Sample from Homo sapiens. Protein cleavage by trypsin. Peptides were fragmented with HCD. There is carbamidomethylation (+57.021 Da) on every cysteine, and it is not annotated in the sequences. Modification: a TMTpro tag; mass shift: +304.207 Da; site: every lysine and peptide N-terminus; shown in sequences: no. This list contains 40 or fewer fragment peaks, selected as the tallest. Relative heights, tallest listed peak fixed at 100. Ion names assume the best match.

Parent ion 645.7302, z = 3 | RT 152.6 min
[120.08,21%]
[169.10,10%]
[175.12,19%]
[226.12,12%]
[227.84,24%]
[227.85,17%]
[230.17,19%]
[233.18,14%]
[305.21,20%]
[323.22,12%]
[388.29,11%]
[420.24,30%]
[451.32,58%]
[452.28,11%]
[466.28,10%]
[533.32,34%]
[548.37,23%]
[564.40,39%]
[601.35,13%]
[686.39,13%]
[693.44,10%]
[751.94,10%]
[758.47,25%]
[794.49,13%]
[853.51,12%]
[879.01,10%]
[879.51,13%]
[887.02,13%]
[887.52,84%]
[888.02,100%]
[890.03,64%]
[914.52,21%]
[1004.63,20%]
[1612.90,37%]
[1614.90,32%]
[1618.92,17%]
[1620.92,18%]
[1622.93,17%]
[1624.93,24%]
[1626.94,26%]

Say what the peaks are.
305.21 = tag ion | 420.24 = b1 | 451.32 = y1 | 466.28 = b5++ | 533.32 = b2 | 564.40 = y2 | 686.39 = b9++ | 693.44 = y3 | 758.47 = y10++ | 794.49 = y4 | 914.52 = b5-NH3 | 1004.63 = y6

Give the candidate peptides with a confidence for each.
DIIREPLTELK
ID confidence: 99%

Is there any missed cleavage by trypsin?
The sequence shows 1: after R4.